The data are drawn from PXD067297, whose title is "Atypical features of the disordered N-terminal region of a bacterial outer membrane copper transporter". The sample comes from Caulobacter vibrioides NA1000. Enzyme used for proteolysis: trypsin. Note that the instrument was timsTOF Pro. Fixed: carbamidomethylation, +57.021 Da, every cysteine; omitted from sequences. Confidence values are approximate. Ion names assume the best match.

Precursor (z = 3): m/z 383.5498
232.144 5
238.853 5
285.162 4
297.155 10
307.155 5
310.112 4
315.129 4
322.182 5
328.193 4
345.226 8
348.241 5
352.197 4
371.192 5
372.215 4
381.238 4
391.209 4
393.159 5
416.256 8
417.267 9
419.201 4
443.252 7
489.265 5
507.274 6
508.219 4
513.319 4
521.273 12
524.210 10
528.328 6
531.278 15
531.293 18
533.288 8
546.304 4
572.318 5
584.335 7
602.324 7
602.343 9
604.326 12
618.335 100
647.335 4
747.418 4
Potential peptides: no confident match
Neutral mass: 1147.628 Da